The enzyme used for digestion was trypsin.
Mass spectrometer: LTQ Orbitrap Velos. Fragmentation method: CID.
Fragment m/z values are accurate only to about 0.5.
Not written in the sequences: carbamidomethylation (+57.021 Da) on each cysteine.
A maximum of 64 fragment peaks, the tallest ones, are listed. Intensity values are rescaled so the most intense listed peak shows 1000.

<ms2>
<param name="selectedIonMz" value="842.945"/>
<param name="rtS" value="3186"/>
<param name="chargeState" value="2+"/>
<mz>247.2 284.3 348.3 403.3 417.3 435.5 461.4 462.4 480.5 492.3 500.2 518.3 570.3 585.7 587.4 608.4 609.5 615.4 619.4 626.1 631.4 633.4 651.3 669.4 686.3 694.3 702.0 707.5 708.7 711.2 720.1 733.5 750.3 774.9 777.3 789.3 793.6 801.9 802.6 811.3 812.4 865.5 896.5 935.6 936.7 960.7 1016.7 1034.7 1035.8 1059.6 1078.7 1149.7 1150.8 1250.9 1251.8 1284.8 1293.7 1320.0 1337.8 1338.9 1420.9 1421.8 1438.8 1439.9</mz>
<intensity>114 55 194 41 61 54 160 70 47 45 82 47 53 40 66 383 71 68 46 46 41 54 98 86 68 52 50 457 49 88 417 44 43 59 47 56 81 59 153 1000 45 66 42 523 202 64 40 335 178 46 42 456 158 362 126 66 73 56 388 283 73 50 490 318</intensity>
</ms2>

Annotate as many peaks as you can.
y4 461.4, y5 +F 608.4, y6 +V 707.5, y8 +DI 935.6, y9 +V 1034.7, y10 +D 1149.7, y11 +T 1250.9, y11^2 626.1, y12 +S 1337.8, y12^2 669.4, y13 +T 1438.8, y13^2 720.1, b2 +M(ox)V 247.2, b3 +T 348.3, b6 +STD 651.3, b7 +V 750.3, b8 +D 865.5, y7-18 802.6, y9-18 1016.7, y13-18 1420.9, y13-18^2 711.2, b4-18 417.3, b5-18 518.3, b6-18 633.4, b10-18 1059.6, b12-18 1293.7, y5+i 609.5, y6+i 708.7, y8+i 936.7, y9+i 1035.8, y10+i 1150.8, y11+i 1251.8, y12+i 1338.9, y13+i 1439.9

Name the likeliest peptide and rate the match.
M(ox)VTSTDVDIVFSKVK
Match confidence: confident
Alternative assignments: none found

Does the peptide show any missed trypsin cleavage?
1 left uncut: after K13.